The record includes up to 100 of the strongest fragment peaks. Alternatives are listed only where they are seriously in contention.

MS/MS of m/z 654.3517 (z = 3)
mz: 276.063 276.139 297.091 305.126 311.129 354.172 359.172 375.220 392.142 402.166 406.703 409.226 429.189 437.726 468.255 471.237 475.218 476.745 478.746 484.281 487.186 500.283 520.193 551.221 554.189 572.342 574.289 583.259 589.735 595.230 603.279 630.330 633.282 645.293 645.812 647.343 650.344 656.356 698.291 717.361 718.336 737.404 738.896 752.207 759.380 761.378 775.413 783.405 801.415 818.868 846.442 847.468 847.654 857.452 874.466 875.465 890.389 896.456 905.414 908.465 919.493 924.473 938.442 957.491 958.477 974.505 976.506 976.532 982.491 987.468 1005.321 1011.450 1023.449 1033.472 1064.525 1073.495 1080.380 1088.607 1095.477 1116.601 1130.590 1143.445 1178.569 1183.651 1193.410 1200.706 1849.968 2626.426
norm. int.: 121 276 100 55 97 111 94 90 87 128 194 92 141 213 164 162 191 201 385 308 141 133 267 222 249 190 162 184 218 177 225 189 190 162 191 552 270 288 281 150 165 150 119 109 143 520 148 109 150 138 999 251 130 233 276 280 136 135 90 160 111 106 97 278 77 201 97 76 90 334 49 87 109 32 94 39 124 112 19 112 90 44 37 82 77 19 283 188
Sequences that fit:
1) IKDEFQLLQAQYHSLK [99%]
Chemical formula: C90H141N23O26
Theoretical neutral mass: 1960.0418 Da
Precursor mass error: -4.4 ppm
Intensity explained: 34%
Backbone bonds with an ion: 8 of 15
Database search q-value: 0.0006
Protein: TLE family member 5 (Tle5, P63002)
Species: Mus musculus
Residues the ladder does not order: K2-Q6, H13-K16
Fragment annotation: 484.281 y4+, 647.343 y5+, 775.413 y6+, 846.442 y7+, 974.505 y8+, 924.473 y15++, 761.378 b6+, 874.466 b7+, 437.726 b7++, 630.330 y5-NH3+, 957.491 y8-NH3+, 478.746 y8-H2O++, 1183.651 y10-NH3+, 656.356 y11-NH3++, 857.452 b7-NH3+, 392.142 internal DEF, 875.465 b7+ 13C

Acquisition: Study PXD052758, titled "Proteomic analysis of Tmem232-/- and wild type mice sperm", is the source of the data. The origin of the sample is Mus musculus. Conditions of this sample: material: sperm from caudal epididymis; time: 8 weeks old; multiplexed genotypes: Tmem232 knockout and wild type. Cleavage enzyme: trypsin. Acquisition instrument: timsTOF Pro. Fragments with a clear isotope pattern were recalculated as singly charged ions.